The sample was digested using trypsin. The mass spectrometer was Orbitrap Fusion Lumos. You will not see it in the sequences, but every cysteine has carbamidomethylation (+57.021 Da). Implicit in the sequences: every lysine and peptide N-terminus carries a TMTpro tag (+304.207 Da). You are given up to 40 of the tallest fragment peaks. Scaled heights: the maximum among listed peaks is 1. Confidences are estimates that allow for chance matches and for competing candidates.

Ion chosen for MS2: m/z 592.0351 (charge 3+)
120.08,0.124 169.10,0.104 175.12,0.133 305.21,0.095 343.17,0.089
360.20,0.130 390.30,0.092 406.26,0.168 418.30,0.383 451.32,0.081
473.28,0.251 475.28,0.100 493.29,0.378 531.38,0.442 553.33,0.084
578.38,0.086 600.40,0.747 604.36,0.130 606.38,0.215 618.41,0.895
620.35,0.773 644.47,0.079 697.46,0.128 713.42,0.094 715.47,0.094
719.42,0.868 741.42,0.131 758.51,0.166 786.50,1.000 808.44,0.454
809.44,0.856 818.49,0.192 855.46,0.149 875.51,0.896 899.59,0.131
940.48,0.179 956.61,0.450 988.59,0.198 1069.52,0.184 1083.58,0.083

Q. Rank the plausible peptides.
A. LLSPALGVVFLNAR, probability 99%

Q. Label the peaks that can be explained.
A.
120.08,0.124 [immonium F] 169.10,0.104 [internal PA] 175.12,0.133 [y1] 305.21,0.095 [cleaved tag] 343.17,0.089 [y3-NH3]
360.20,0.130 [y3] 390.30,0.092 [a1] 406.26,0.168 [unknown] 418.30,0.383 [b1] 451.32,0.081 [unknown]
473.28,0.251 [y4] 475.28,0.100 [unknown] 493.29,0.378 [unknown] 531.38,0.442 [b2] 553.33,0.084 [unknown]
578.38,0.086 [unknown] 600.40,0.747 [b3-H2O] 604.36,0.130 [unknown] 606.38,0.215 [unknown] 618.41,0.895 [b3]
620.35,0.773 [y5] 644.47,0.079 [unknown] 697.46,0.128 [b4-H2O] 713.42,0.094 [unknown] 715.47,0.094 [b4]
719.42,0.868 [y6] 741.42,0.131 [unknown] 758.51,0.166 [a5] 786.50,1.000 [b5] 808.44,0.454 [unknown]
809.44,0.856 [unknown] 818.49,0.192 [y7] 855.46,0.149 [unknown] 875.51,0.896 [y8] 899.59,0.131 [b6]
940.48,0.179 [unknown] 956.61,0.450 [b7] 988.59,0.198 [y9] 1069.52,0.184 [unknown] 1083.58,0.083 [unknown]

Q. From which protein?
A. Microtubule-associated protein 1S (Map1s, Q8C052), residues 322 to 335.

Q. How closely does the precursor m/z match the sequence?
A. The theoretical m/z is 592.0352, which gives an error of -0.1 ppm.

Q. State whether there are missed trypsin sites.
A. Missed cleavages: none.

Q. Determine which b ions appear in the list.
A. b1, b2, b3, b4, b5, b6 and b7.